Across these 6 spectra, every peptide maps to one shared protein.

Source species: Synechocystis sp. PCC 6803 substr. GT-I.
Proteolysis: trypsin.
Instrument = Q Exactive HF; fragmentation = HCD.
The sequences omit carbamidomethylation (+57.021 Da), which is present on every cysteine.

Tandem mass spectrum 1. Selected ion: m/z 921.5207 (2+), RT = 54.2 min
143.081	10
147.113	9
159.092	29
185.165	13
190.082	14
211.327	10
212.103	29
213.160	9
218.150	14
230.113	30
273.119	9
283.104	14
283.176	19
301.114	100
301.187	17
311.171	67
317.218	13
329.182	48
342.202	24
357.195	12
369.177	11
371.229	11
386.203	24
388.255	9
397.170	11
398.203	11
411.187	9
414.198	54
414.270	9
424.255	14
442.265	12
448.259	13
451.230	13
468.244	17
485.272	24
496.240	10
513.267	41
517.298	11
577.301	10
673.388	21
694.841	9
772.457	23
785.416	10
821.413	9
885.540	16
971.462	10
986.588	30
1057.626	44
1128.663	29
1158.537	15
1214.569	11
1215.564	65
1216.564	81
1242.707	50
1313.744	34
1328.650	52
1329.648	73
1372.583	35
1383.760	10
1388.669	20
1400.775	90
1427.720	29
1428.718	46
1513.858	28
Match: AASVISANAATIVK(+27.99)EAVAK
Posterior probability: 90%
Interpreted peaks:
143.081	b2
147.113	y1
185.165	int VI-CO
212.103	b3-H2O
213.160	int VI
218.150	y2
230.113	b3
273.119	int SAN
301.187	a4
311.171	b4-H2O
317.218	y3
329.182	b4
371.229	y4-NH3
386.203	int ISAN
388.255	y4
414.270	a5
424.255	b5-H2O
442.265	b5
517.298	y5
673.388	y6
772.457	y7
785.416	b9
885.540	y8
986.588	y9
1057.626	y10
1128.663	y11
1242.707	y12
1313.744	y13
1383.760	y14-NH3
1400.775	y14
1513.858	y15

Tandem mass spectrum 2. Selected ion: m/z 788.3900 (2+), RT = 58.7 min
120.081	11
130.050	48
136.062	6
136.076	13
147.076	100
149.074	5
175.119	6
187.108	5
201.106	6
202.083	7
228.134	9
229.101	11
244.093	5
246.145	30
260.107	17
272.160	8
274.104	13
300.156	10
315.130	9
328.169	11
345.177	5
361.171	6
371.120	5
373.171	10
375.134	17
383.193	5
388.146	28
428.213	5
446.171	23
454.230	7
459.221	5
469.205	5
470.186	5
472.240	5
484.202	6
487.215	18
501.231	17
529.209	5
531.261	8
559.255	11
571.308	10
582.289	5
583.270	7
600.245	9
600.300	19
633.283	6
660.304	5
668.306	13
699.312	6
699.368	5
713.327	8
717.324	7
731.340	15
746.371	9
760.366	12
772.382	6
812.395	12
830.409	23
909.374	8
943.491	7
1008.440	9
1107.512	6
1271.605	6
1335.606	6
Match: MQDAITAVINSADVQ
Posterior probability: 99%
Interpreted peaks:
130.050	y1-NH3
147.076	y1
202.083	int NS
228.134	y2-H2O
244.093	int QD
246.145	y2
260.107	b2
272.160	int TAV
274.104	int SAD
300.156	int DAI
315.130	int QDA
361.171	y3
373.171	int SADV
375.134	b3
388.146	int NSAD
428.213	int QDAI
446.171	b4
501.231	y5-H2O
531.261	a5
559.255	b5
633.283	y6
660.304	b6
713.327	b7-H2O
731.340	b7
746.371	y7
812.395	b8-H2O
830.409	b8
943.491	b9

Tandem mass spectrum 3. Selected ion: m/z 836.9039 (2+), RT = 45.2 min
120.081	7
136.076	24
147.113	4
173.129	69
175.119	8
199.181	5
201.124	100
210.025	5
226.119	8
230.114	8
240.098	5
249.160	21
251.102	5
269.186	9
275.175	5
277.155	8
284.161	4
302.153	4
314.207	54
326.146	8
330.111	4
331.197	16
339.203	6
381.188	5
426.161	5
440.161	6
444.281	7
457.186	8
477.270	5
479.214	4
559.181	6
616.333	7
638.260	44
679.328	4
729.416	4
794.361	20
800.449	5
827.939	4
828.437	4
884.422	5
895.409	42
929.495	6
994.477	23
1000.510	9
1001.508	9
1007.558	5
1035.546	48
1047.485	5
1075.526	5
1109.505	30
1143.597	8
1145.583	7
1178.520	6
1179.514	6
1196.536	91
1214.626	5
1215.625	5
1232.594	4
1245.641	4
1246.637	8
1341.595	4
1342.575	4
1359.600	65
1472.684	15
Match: SLLYSDVTRPGGNMY
Posterior probability: 99%
Interpreted peaks:
136.076	Imm-Y
173.129	a2
201.124	b2
249.160	int LY-CO
251.102	int YS
277.155	int LY
314.207	b3
326.146	int PGGN
457.186	int PGGNM
477.270	b4
479.214	int LYSD
638.260	y6
679.328	b6
794.361	y7
895.409	y8
994.477	y9
1007.558	a9
1035.546	b9
1109.505	y10
1178.520	y11-H2O
1179.514	y11-NH3
1196.536	y11
1246.637	b12
1341.595	y12-H2O
1342.575	y12-NH3
1359.600	y12
1472.684	y13

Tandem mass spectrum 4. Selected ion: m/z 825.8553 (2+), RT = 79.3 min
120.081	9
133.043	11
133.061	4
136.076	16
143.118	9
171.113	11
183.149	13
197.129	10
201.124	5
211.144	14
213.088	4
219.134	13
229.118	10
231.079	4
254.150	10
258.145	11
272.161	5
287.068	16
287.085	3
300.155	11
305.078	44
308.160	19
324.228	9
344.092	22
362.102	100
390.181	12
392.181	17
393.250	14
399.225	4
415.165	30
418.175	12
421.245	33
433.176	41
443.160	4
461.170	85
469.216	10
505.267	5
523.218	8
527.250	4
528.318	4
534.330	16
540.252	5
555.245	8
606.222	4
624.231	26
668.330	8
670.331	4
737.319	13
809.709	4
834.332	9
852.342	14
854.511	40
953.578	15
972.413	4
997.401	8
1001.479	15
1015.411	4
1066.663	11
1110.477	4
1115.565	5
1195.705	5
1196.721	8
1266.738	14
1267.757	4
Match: (+27.99)-EM(+15.99)GVYLDYICSGLS
Posterior probability: 90%
Interpreted peaks:
133.043	Imm-C(cam)
136.076	Imm-Y
143.118	int GL-CO
171.113	int GL
201.124	y2-H2O
219.134	y2
229.118	int LD
258.145	y3-H2O
287.068	b2-H2O
305.078	b2
344.092	b3-H2O
362.102	b3
392.181	int YLD
418.175	int ICSG
433.176	a4
443.160	b4-H2O
461.170	b4
505.267	int LDYI
523.218	y5
555.245	int YLDY
606.222	b5-H2O
624.231	b5
737.319	b6
834.332	b7-H2O
852.342	b7
997.401	b8-H2O
1015.411	b8
1110.477	b9-H2O

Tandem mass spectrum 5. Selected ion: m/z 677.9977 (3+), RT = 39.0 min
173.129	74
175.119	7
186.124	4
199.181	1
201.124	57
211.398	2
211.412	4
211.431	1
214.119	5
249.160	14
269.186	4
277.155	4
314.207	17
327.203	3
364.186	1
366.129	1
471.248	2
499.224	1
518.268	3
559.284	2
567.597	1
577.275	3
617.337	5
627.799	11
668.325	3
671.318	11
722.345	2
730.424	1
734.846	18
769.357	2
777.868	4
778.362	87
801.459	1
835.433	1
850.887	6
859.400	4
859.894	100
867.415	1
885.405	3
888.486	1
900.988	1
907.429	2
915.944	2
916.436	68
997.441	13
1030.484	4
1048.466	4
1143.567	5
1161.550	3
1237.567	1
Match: SLLYSDVTRPGGN(+0.98)MYTTR
Posterior probability: 95%
Interpreted peaks:
173.129	a2
175.119	y1
201.124	b2
249.160	int LY-CO
277.155	int LY
314.207	b3
364.186	int LYS
366.129	int YSD
499.224	y9++
577.275	y10++
627.799	y11++
668.325	y12-H2O++
671.318	y5
734.846	y13++
769.357	y14-H2O++
778.362	y14++
850.887	y15-H2O++
859.894	y15++
907.429	y16-H2O++
916.436	y16++
997.441	y9
1237.567	y11-NH3

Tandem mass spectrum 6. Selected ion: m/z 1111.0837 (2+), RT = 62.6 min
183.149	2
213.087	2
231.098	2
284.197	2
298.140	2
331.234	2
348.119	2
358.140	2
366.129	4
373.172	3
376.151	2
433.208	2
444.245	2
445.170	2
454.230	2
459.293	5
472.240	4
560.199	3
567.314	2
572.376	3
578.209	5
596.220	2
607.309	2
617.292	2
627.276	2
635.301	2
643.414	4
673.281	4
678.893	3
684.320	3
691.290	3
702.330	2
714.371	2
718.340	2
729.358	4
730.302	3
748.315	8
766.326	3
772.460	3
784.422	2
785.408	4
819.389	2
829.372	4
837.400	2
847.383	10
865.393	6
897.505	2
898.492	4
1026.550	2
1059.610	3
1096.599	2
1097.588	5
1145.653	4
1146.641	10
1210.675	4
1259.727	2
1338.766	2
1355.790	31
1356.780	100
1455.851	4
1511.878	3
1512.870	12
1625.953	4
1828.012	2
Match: ETYN(+0.98)SLGVPISSTVQ(+0.98)AIQAIK
Posterior probability: 98%
Interpreted peaks:
213.087	b2-H2O
231.098	b2
331.234	y3
348.119	int YN(+0.98)S-H2O
366.129	int YN(+0.98)S
373.172	int N(+0.98)SLG
376.151	b3-H2O
459.293	y4
572.376	y5
578.209	b5-H2O
596.220	b5
643.414	y6
678.893	y13++
691.290	b6-H2O
748.315	b7-H2O
766.326	b7
772.460	y7
837.400	a8
847.383	b8-H2O
865.393	b8
1059.610	y10
1146.641	y11
1259.727	y12
1338.766	y13-H2O
1356.780	y13
1455.851	y14
1512.870	y15
1625.953	y16
1828.012	y18

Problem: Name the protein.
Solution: Allophycocyanin beta chain (apcB, Q01952).

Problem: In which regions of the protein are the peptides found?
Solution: MQDAITAVINSADVQ (1-15), AASVISANAATIVKEAVAK (40-58), SLLYSDVTRPGGNMY (59-73), SLLYSDVTRPGGNMYTTR (59-76), ETYNSLGVPISSTVQAIQAIK (114-134), EMGVYLDYICSGLS (148-161).

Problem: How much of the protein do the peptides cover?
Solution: Coverage: 87 of 161 residues, 54%.